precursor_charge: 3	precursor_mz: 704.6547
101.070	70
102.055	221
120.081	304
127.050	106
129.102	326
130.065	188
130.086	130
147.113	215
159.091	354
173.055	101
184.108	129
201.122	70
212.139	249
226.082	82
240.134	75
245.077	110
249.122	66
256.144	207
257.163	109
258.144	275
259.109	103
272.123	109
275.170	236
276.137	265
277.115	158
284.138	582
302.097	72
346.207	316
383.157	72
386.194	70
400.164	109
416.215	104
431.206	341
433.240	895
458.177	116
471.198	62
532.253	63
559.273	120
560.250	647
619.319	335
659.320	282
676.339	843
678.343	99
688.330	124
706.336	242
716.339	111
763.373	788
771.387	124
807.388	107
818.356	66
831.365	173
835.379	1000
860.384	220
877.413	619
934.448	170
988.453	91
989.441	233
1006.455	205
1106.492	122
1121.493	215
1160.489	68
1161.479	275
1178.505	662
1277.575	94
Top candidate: M(ox)KPWFEVGDENSGWSAQK (0.99)
PTMs: oxidation on M1
Molecular formula: C94H134N24O30S
Calculated mass: 2110.9418 Da
Mass error: +0.2 ppm
Share of listed intensity explained: 88%
Backbone bonds with an ion: 15 of 17
Measured neutral mass: 2110.942 Da
Peaks accounted for: 147.113 = y1, 275.170 = y2, 346.207 = y3, 433.240 = y4, 619.319 = y5, 676.339 = y6, 763.373 = y7, 877.413 = y8, 1006.455 = y9, 1121.493 = y10, 1178.505 = y11, 1277.575 = y12, 276.137 = b2, 559.273 = b4, 706.336 = b5, 835.379 = b6, 934.448 = b7, 1106.492 = b9, 129.102 = y1-18, 130.086 = y1-17, 258.144 = y2-17, 416.215 = y4-17, 659.320 = y6-17, 860.384 = y8-17, 988.453 = y9-18, 1160.489 = y11-18, 1161.479 = y11-17, 212.139 = b2-64, 259.109 = b2-17, 688.330 = b5-18, 818.356 = b6-17, 678.343 = a5, 807.388 = a6, 173.055 = int GD, 245.077 = int DE, 249.122 = int FE-28, 256.144 = int PW-28, 272.123 = int VGD, 277.115 = int FE, 284.138 = int PW, 302.097 = int GDE, 431.206 = int PWF, 560.250 = int PWFE, 716.339 = int PWFEVG, 101.070 = imm(Q), 102.055 = imm(E), 120.081 = imm(F), 159.091 = imm(W)

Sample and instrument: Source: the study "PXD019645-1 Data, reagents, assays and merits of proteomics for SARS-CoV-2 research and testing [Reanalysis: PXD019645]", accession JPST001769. Digestion: trypsin. Measurements were performed with Orbitrap Fusion Lumos as the instrument.